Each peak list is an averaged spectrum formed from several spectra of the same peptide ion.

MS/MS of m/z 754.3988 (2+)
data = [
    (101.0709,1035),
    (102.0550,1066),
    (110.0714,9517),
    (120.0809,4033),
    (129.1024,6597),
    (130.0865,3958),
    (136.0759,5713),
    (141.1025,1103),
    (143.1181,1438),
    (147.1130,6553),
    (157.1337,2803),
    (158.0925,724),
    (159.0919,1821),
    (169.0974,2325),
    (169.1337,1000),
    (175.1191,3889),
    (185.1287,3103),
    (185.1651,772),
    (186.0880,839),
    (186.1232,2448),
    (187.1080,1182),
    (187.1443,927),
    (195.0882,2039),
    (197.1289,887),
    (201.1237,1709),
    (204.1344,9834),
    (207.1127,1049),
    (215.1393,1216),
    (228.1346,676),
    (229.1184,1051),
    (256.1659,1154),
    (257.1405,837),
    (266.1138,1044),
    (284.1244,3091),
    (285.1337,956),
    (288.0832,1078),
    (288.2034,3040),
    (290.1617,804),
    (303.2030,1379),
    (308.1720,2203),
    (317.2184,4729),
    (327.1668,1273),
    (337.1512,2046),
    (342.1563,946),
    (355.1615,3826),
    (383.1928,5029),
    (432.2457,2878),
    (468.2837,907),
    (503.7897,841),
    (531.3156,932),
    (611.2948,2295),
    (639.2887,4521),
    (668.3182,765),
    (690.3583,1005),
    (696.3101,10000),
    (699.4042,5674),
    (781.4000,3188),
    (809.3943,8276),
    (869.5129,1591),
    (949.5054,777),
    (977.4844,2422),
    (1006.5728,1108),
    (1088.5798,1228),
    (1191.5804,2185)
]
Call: Q[Gln->pyro-Glu]ATAFHGIPAVDLGK
Probability: 0.99
Other possibilities: none close
Source protein: 3-ketoacyl-CoA thiolase FadI (fadI, P76503)
Location: 28-42
Stretches of unproven order: Q1-T3, P9-A10
Interpreted peaks: 110.0714 imm H, 120.0809 imm F, 129.1024 y1-H2O, 130.0865 y1-NH3, 141.1025 internal PA-CO, 147.1130 y1, 169.0974 internal PA, 186.1232 y2-H2O, 187.1080 y2-NH3, 195.0882 internal HG, 201.1237 internal DL-CO, 204.1344 y2, 229.1184 internal DL, 257.1405 internal FH-CO, 266.1138 b3-H2O, 284.1244 b3, 285.1337 internal FH, 308.1720 internal HGI, 317.2184 y3, 327.1668 a4, 337.1512 b4-H2O, 342.1563 internal FHG, 355.1615 b4, 383.1928 internal PAVD, 432.2457 y4, 503.7897 y10²⁺, 531.3156 y5, 611.2948 a6, 639.2887 b6, 668.3182 a7, 696.3101 b7, 699.4042 y7, 781.4000 a8, 809.3943 b8, 869.5129 y9, 977.4844 b10, 1006.5728 y10, 1191.5804 b12

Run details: Sample species: Escherichia coli. Peptides were fragmented with HCD.